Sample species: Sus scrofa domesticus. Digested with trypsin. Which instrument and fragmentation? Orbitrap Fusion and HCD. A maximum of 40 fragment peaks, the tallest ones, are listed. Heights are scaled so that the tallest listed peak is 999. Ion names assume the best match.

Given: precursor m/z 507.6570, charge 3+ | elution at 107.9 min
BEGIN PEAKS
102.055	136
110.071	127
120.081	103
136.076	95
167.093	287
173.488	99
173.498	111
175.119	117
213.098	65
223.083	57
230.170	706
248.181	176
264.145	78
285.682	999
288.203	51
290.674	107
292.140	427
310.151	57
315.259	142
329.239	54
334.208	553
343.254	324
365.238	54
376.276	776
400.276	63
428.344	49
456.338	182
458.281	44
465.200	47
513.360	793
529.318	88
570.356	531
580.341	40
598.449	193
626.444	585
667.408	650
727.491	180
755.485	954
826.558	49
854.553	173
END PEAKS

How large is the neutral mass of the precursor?
Mass (neutral) 1519.949 Da, computed as (m/z − 1.00728) × 3.

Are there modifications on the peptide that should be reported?
Yes. Reportable: a TMT 6/10/11-plex tag on the N-terminus, carbamidomethylation on H8 and a TMT 6/10/11-plex tag on K9.

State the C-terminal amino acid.
Lysine, K.

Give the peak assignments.
  376.276 y1 +K[TMT6plex]
  570.356 y2 +H[Carbamidomethyl]
  285.682 y2++
  667.408 y3 +P
  334.208 y3++
  343.254 b1 +[TMT6plex]-L
  456.338 b2 +I
  513.360 b3 +G
  626.444 b4 +I
  755.485 b5 +E
  854.553 b6 +V
  315.259 a1
  428.344 a2
  598.449 a4
  727.491 a5
  826.558 a6
  264.145 internal PH[Carbamidomethyl]-CO
  292.140 internal PH[Carbamidomethyl]
  102.055 imm(E)
  110.071 imm(H)
  230.170 tag ion

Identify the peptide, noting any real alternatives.
1. [TMT6plex]-LIGIEVPH[Carbamidomethyl]K[TMT6plex] - 90%

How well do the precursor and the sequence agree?
Theory gives m/z 507.6570; the error is then 0.0 ppm.

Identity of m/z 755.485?
m/z 755.485 is labelled b5, which refers to the first 5 residues (LIGIE), charge 1+.

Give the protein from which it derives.
Sarcalumenin (SRL, F1RK48), residues 504 to 512.